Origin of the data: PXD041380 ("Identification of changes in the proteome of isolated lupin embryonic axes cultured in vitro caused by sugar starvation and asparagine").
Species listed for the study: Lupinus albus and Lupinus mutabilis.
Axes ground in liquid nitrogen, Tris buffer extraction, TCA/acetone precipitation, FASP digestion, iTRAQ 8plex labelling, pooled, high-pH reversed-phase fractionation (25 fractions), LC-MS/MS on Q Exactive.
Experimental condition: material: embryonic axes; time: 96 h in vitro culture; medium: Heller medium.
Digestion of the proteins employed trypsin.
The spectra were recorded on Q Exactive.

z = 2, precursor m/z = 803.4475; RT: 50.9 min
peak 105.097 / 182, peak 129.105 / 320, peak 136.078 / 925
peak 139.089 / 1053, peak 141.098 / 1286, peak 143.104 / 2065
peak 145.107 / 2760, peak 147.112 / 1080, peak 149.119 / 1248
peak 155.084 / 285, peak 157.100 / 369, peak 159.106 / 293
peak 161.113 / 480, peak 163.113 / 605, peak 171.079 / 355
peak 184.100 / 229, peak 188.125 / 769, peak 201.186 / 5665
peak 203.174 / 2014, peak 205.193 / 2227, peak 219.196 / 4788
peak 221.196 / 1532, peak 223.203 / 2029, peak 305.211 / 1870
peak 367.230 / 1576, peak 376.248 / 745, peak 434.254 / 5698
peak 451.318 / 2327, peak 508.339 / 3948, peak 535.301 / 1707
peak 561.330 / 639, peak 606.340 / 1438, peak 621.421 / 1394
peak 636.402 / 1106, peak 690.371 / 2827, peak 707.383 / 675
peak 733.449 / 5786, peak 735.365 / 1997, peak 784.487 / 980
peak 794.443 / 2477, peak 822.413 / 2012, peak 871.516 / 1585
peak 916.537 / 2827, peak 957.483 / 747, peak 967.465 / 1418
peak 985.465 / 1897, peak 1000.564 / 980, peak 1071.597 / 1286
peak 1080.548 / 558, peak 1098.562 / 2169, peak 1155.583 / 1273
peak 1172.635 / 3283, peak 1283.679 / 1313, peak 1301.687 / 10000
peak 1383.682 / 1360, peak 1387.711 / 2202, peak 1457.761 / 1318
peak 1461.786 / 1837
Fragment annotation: y1 (451.318); y2 (508.339); y3 (621.421); y4 (784.487); y5 (871.516); y6 (1000.564); y7 (1071.597); y8 (1172.635); b1 (434.254); b2 (535.301); b3 (606.340); b5 (822.413); b7 (1098.562); b8 (1155.583); b6-18 (967.465); b7-18 (1080.548); prec-18^2+ (794.443); immonium Y (136.078); whole tag (305.211)
Putative IDs:
- [iTRAQ8plex]-ETAESYLGK[iTRAQ8plex] (high, 99%)
Modified residues: an iTRAQ 8-plex tag on the N-terminus and an iTRAQ 8-plex tag on K9; Chemical formula: C57[13C]14H116N16[15N]2O23; Theoretical neutral mass: 1604.8871 Da; Mass error: -4.1 ppm; Explained intensity: 35%; Backbone bonds with an ion: 8 of 8; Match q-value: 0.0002